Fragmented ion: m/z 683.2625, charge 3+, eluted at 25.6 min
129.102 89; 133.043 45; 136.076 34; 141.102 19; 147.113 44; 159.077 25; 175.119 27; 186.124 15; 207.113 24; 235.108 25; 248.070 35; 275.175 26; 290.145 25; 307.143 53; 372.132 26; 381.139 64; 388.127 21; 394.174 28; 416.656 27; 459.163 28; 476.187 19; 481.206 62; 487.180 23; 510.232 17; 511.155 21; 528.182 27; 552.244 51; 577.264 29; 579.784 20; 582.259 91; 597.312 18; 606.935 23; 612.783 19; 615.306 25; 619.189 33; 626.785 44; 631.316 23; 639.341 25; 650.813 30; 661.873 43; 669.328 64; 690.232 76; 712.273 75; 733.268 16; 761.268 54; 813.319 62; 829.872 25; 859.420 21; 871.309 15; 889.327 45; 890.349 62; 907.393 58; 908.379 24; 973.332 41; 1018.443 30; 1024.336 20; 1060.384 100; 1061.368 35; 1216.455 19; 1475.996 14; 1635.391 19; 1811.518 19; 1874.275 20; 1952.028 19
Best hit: PNC(+57.02)SC(+57.02)AAAGVSC(+57.02)TC(+57.02)ASSC(+57.02)K (0.99)
Molecular formula: C75H126N26O31S5
Monoisotopic mass: 2046.7686 Da
Share of listed intensity explained: 40%
Protein: Metallothionein-1G (MT1G, P13640)
Residues: 3-21
Matched peaks:
129.102 89 y1-H2O; 133.043 45 imm C(cam); 136.076 34 ?; 141.102 19 ?; 147.113 44 y1; 159.077 25 ?; 175.119 27 ?; 186.124 15 ?; 207.113 24 ?; 235.108 25 ?; 248.070 35 ?; 275.175 26 ?; 290.145 25 ?; 307.143 53 y2; 372.132 26 b3; 381.139 64 ?; 388.127 21 ?; 394.174 28 y3; 416.656 27 ?; 459.163 28 b4; 476.187 19 ?; 481.206 62 y4; 487.180 23 y8^2+; 510.232 17 ?; 511.155 21 ?; 528.182 27 ?; 552.244 51 y5; 577.264 29 ?; 579.784 20 ?; 582.259 91 ?; 597.312 18 ?; 606.935 23 ?; 612.783 19 ?; 615.306 25 ?; 619.189 33 b5; 626.785 44 ?; 631.316 23 ?; 639.341 25 ?; 650.813 30 ?; 661.873 43 ?; 669.328 64 ?; 690.232 76 b6; 712.273 75 y6; 733.268 16 ?; 761.268 54 b7; 813.319 62 y7; 829.872 25 ?; 859.420 21 ?; 871.309 15 b9-H2O; 889.327 45 b9; 890.349 62 ?; 907.393 58 ?; 908.379 24 ?; 973.332 41 ?; 1018.443 30 ?; 1024.336 20 ?; 1060.384 100 y9; 1061.368 35 ?; 1216.455 19 ?; 1475.996 14 ?; 1635.391 19 ?; 1811.518 19 ?; 1874.275 20 ?; 1952.028 19 ?

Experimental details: The origin of the sample is Homo sapiens. Sample details: clinical group: histologically normal; time: fetal; material: liver; extract: basic reversed-phase peptide fractionation; method: basic reversed-phase fractionation, LTQ Orbitrap Elite; fraction: 14. The experiment used HCD for fragmentation.